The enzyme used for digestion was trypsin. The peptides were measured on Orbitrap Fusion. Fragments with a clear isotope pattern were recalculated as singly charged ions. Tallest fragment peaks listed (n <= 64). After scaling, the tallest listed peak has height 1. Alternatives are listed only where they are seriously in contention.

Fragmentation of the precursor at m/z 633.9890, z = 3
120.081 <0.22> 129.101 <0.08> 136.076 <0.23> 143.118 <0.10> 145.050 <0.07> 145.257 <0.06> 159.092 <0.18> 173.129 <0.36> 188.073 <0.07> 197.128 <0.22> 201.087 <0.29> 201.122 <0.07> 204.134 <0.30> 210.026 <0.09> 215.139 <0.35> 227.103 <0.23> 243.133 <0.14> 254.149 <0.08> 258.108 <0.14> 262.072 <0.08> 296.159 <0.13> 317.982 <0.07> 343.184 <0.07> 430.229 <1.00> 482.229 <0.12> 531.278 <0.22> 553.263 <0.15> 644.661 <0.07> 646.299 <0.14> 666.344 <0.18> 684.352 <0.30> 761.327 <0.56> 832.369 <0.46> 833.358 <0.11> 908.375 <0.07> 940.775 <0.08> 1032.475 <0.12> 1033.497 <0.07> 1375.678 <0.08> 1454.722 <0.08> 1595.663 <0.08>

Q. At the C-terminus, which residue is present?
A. Lysine, written K.

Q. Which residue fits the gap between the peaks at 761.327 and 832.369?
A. The observed gap, 71.042, agrees with the residue mass of alanine (A), 71.037.

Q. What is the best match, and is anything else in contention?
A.
1) ELAEGALLASLADDTPEGK: 99%

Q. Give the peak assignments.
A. 129.101 y1-H2O+ | 173.129 internal SL-CO | 201.087 internal AE | 201.122 internal SL | 204.134 y2+ | 215.139 a2+ | 227.103 internal PE | 243.133 b2+ | 258.108 internal AEG | 296.159 b3-H2O+ | 430.229 y4+ | 482.229 b5-H2O+ | 531.278 y5+ | 553.263 b6-H2O+ | 646.299 y6+ | 666.344 b7-H2O+ | 684.352 b7+ | 761.327 y7+ | 832.369 y8+ | 1032.475 y10+

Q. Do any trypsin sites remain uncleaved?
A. No, none.

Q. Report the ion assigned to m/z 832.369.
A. The ion at m/z 832.369 is y8+, corresponding to the last 8 residues (ADDTPEGK), charge 1+.

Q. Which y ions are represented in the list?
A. y2, y4, y5, y6, y7, y8 and y10.

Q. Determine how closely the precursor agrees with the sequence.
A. Error in ppm: -1.1 (calculated m/z 633.9897).